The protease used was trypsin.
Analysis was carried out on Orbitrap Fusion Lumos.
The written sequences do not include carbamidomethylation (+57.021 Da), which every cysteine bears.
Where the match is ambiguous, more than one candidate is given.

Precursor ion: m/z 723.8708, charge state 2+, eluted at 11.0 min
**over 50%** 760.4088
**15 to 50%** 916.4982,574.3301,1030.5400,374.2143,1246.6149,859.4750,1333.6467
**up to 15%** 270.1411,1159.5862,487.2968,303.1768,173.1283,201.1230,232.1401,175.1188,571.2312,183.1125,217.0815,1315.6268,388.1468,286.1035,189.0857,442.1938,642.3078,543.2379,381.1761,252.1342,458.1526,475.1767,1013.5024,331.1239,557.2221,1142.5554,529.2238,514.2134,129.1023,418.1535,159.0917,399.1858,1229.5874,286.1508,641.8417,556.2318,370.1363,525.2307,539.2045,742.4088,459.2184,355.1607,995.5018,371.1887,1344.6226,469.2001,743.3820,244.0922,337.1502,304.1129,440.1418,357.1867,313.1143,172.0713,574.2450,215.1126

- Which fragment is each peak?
  y1 +R 175.1188, y2 +G 232.1401, y3 +A 303.1768, y4 +A 374.2143, y5 +I 487.2968, y6 +S 574.3301, y7 +W 760.4088, y8 +V 859.4750, y9 +G 916.4982, y10 +N 1030.5400, y11 +E 1159.5862, y12 +S 1246.6149, y13 +S 1333.6467, b2 +IS 201.1230, y2-NH3 215.1126, y3-NH3 286.1508, y4-NH3 357.1867, y7-NH3 743.3820, y11-NH3 1142.5554, y12-NH3 1229.5874, y13-H2O 1315.6268, b2-H2O 183.1125, b3-H2O 270.1411, b4-H2O 399.1858, b5-NH3 514.2134, b6-NH3 571.2312, a2 173.1283, int(NG) 172.0713, int(SE-CO) 189.0857, int(SE) 217.0815, int(EN) 244.0922, int(SSE-H2O) 286.1035, int(SSE) 304.1129, int(SEN-H2O) 313.1143, int(SEN) 331.1239, int(SENG) 388.1468, int(SSEN) 418.1535, Imm-W 159.0917

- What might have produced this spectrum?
  ISSENGVWSIAAGR (confidence 0.99)